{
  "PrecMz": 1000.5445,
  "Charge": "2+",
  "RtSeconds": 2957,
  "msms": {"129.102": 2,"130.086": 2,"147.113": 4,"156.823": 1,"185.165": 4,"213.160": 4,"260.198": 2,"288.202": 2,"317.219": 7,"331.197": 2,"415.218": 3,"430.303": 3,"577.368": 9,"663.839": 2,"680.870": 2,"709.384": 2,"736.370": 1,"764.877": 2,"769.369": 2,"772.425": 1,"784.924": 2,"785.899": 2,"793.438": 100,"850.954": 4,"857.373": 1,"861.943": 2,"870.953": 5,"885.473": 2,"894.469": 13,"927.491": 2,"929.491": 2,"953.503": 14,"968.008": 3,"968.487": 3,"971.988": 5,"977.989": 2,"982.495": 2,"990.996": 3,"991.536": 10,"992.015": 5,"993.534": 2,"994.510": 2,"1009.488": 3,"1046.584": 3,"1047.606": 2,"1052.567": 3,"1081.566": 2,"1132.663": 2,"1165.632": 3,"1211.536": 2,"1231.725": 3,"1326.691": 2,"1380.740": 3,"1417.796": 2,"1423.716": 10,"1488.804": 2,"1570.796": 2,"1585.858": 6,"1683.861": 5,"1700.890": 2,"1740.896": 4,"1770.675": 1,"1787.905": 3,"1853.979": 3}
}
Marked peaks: y1 +K (147.113), y2 +L (260.198), y3 +G (317.219), y4 +L (430.303), y5 +F (577.368), y10 (1132.663), y11 +V (1231.725), y12++ +E (680.870), y13 +G (1417.796), y13++ (709.384), y14 +A (1488.804), y15 +P (1585.858), y15++ (793.438), y16 +D (1700.890), y16++ (850.954), y17 +S (1787.905), y17++ (894.469), b2 +LV (213.160), b4 +SD (415.218), b8 (769.369), b11 +VGR (1081.566), b14 +VQD (1423.716), b15 +F (1570.796), b15++ (785.899), b16 +L (1683.861), b17 +G (1740.896), b17++ (870.953), b18 +L (1853.979), b18++ (927.491), y1-H2O (129.102), y1-NH3 (130.086), y15-NH3++ (784.924), y17-H2O++ (885.473), b17-H2O++ (861.943), a2 (185.165), parent-H2O++ (991.536), parent-NH3++ (992.015)
Interpretation: LVSDPAGEVGRVQDFLGLK
Conf.: 0.99
Runners-up: none in contention
Modifications: none; Molecular formula: C89H146N24O28; Share of listed intensity explained: 77%; Precursor neutral mass: 1999.074 Da

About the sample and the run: Experimental condition: run type: standard. The experiment used HCD for fragmentation. No biological sample was used; the peptides were synthesised.